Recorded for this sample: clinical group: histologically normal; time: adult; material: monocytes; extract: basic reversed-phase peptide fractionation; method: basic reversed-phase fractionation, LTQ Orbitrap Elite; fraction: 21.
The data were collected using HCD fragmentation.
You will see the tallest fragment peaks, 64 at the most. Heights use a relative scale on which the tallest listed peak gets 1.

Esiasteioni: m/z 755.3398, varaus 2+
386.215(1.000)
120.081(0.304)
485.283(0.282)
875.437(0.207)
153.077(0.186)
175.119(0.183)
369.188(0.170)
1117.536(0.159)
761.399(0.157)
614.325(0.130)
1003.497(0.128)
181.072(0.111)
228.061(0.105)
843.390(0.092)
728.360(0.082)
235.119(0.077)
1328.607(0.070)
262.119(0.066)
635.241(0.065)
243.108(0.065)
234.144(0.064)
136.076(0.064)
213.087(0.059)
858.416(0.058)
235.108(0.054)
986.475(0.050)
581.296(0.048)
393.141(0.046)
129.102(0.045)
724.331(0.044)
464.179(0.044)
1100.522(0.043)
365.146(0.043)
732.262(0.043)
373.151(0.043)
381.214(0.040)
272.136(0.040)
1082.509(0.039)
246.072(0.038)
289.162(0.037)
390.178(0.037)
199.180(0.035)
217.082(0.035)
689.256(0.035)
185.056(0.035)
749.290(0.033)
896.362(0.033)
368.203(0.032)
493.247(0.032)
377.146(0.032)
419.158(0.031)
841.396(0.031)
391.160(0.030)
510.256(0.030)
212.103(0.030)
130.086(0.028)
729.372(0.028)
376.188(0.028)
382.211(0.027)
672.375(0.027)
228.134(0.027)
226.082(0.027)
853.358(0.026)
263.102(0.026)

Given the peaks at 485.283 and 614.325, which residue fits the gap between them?
It works out to 129.042, which fits glutamate (E) (residue mass 129.043).

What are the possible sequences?
(carb)-SDFNQNFEVPNR
Match probability: 99%

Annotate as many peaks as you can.
120.081,immonium F
175.119,y1
212.103,internal-PN
228.061,b2-H2O
235.108,internal-DF-CO
243.108,internal-NQ
246.072,b2
262.119,internal-FN
263.102,internal-DF
272.136,y2-NH3
289.162,y2
365.146,a3
368.203,y3-H2O
369.188,y3-NH3
373.151,internal-NFE-H2O
376.188,internal-FEV
377.146,internal-DFN
386.215,y3
390.178,internal-FNQ
391.160,internal-NFE
393.141,b3
485.283,y4
493.247,y8-H2O++
614.325,y5
635.241,b5
732.262,b6-NH3
749.290,b6
761.399,y6
858.416,y7-NH3
875.437,y7
896.362,b7
986.475,y8-NH3
1003.497,y8
1100.522,y9-NH3
1117.536,y9

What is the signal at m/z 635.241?
m/z 635.241: b5, the first 5 residues (SDFNQ), charge 1+.